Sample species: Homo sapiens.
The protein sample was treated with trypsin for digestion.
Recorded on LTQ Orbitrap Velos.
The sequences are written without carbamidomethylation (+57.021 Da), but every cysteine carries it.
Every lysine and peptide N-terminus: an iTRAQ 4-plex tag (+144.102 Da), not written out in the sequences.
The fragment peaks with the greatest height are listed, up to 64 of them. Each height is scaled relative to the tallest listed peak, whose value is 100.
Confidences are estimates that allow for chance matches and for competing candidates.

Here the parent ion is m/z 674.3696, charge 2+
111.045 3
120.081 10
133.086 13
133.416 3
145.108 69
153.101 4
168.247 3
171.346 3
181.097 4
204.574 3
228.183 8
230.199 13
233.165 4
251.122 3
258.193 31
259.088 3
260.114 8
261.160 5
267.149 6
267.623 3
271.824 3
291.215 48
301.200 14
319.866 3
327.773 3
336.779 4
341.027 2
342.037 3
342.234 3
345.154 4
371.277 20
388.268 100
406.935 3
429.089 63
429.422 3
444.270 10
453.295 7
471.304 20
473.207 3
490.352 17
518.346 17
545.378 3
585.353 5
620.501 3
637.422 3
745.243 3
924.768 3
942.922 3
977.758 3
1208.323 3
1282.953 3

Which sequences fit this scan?
1) ILFFNT[+79.9663]PK, confident, 99%

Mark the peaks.
120.081 (imm. F), 145.108 (whole tag), 230.199 (a(1)), 233.165 (internal LF-CO), 258.193 (b(1)), 261.160 (internal LF), 291.215 (y(1)), 371.277 (b(2)), 388.268 (y(2)), 471.304 (y(3)-H3PO4), 490.352 (a(3)), 518.346 (b(3)), 585.353 (y(4)-H3PO4)

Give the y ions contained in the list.
y1 and y2.

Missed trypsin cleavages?
No missed cleavages.

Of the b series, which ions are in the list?
b1, b2 and b3.

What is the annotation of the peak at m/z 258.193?
Ion b(1) is the peak at m/z 258.193: the first residue (I), charge 1+.